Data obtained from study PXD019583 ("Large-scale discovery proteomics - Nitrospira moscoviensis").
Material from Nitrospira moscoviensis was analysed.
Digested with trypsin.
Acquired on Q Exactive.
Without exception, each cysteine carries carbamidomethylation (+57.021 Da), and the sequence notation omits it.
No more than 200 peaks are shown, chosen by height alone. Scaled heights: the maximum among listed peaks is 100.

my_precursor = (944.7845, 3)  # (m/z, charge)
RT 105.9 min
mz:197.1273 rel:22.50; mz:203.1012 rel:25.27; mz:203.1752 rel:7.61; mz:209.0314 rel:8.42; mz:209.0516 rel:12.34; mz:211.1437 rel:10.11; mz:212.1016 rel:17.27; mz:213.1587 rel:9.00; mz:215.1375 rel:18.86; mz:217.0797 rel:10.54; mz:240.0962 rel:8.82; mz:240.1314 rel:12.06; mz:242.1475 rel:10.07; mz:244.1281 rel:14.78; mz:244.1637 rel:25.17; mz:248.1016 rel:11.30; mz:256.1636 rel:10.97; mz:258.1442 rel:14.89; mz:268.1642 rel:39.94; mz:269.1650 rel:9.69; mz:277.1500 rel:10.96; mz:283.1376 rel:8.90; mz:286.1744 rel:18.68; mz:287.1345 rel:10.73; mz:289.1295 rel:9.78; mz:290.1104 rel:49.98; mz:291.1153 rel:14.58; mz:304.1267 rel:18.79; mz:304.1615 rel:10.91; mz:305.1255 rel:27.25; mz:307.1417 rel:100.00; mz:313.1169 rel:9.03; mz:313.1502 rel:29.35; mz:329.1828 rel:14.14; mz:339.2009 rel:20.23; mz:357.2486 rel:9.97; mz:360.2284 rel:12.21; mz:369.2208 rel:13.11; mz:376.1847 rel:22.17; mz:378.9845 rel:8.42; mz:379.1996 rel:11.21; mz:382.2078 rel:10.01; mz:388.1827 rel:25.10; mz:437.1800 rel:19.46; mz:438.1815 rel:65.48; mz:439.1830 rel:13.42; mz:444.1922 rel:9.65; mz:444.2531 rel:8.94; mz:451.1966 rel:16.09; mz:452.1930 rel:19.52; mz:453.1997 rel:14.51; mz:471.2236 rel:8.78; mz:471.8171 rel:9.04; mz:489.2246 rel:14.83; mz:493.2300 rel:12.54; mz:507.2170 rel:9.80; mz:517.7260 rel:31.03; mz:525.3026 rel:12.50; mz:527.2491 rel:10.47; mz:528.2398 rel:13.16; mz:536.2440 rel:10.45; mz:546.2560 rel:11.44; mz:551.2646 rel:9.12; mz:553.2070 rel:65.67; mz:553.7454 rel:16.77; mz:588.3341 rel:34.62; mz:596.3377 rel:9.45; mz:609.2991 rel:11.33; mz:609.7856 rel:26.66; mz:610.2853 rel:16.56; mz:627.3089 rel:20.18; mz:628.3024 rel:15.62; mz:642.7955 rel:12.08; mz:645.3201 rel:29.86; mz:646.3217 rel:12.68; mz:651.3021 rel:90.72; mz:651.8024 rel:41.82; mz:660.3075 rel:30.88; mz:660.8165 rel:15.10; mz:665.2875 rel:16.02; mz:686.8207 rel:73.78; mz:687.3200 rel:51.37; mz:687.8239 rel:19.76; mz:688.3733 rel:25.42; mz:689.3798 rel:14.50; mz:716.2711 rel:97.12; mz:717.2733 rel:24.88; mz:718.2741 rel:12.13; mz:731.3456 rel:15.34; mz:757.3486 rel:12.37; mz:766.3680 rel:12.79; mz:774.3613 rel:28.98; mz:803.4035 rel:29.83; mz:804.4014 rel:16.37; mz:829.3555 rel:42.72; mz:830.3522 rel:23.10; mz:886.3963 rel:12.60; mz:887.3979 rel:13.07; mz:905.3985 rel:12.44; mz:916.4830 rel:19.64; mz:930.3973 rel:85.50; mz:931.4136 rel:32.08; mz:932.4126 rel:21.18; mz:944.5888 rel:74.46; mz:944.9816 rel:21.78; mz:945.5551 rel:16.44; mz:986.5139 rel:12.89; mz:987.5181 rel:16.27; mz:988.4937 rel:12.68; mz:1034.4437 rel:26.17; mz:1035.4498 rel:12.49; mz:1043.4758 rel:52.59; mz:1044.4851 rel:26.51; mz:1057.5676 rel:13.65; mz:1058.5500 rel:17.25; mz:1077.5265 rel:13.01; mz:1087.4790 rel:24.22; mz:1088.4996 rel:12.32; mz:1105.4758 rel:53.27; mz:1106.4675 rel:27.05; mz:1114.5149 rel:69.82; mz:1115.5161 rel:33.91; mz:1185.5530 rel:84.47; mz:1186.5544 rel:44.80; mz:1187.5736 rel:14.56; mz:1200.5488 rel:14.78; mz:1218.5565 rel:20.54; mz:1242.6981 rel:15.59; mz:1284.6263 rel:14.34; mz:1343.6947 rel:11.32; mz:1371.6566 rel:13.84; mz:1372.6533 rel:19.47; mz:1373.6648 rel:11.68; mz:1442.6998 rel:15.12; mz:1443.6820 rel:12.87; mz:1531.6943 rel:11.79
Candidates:
* TTGQTGVEMEALTAASVAALTIYDMCK (prob. 99%)
Theoretical neutral mass: 2831.3391 Da | Error: -2.6 ppm | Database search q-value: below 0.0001 | Protein match: Cyclic pyranopterin monophosphate synthase (moaC, A0A0K2GAF4) | Residues: 110-136 | Observed mass: 2831.332 Da | Order taken from the database: G3-Q4, T13-A14, C26-K27
Ion assignments: 197.1273 = internal LT-18 | 203.1012 = b2 | 215.1375 = internal LT | 240.1314 = internal TGV-18 | 242.1475 = internal VAA | 244.1281 = internal TAA | 256.1636 = internal AAL | 258.1442 = internal TGV | 268.1642 = internal ALT-18 | 269.1650 = internal ALT-18+i | 286.1744 = internal ALT | 287.1345 = internal TGQ | 289.1295 = y2-18 | 290.1104 = y2-17 | 291.1153 = y2-17+i | 307.1417 = y2 | 329.1828 = internal AASV | 388.1827 = b4 | 438.1815 = y3 | 439.1830 = y3+i | 471.2236 = b5-18 | 489.2246 = b5 | 493.2300 = internal TIYD | 528.2398 = b6-18 | 546.2560 = b6 | 553.2070 = y4 | 627.3089 = b7-18 | 628.3024 = b7-17 | 645.3201 = b7 | 646.3217 = b7+i | 716.2711 = y5 | 717.2733 = y5+i | 718.2741 = y5+2i | 774.3613 = b8 | 829.3555 = y6 | 830.3522 = y6+i | 887.3979 = b9-18 | 905.3985 = b9 | 930.3973 = y7 | 1034.4437 = b10 | 1035.4498 = b10+i | 1043.4758 = y8 | 1044.4851 = y8+i | 1087.4790 = b11-18 | 1105.4758 = b11 | 1114.5149 = y9 | 1115.5161 = y9+i | 1185.5530 = y10 | 1186.5544 = y10+i | 1200.5488 = b12-18 | 1218.5565 = b12 | 1284.6263 = y11 | 1371.6566 = y12 | 1372.6533 = b14-18 | 1373.6648 = b14-18+i | 1442.6998 = y13 | 1443.6820 = b15-18 | 1531.6943 = b16-17